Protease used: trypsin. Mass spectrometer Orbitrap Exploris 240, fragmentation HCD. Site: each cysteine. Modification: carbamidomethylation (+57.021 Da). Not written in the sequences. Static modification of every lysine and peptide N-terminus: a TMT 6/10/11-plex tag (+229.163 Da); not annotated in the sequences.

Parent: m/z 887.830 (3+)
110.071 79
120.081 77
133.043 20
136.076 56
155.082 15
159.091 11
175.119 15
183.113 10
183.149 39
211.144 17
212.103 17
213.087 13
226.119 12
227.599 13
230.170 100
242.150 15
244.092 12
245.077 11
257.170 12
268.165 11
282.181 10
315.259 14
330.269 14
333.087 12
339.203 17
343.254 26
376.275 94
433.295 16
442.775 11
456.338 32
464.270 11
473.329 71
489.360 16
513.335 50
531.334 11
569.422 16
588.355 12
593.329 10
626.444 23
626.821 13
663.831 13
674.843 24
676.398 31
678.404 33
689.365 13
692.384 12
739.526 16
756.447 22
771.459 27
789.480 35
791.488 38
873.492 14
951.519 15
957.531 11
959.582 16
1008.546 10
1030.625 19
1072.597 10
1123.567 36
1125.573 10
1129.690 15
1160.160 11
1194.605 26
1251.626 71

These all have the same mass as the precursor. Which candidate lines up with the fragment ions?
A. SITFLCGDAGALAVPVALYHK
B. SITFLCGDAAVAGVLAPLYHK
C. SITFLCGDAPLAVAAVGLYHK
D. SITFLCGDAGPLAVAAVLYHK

D

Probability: 0.99
Assigned peaks: imm(H) at 110.071 | imm(F) at 120.081 | imm(C(cam)) at 133.043 | imm(Y) at 136.076 | internal GP at 155.082 | internal PL-CO at 183.149 | internal PL at 211.144 | internal AGP at 226.119 | intact tag at 230.170 | internal AVA at 242.150 | internal GDA at 244.092 | y(2)++ at 257.170 | internal GPL at 268.165 | internal PLA at 282.181 | internal CGD at 333.087 | internal AGPL at 339.203 | y(1)+ at 376.275 | y(2)+ at 513.335 | b(3)+ at 531.334 | y(3)+ at 676.398 | b(4)+ at 678.404 | y(4)+ at 789.480 | b(5)+ at 791.488 | b(6)+ at 951.519 | y(6)+ at 959.582 | b(7)+ at 1008.546 | y(7)+ at 1030.625 | b(8)+ at 1123.567 | y(8)+ at 1129.690 | b(9)+ at 1194.605 | b(10)+ at 1251.626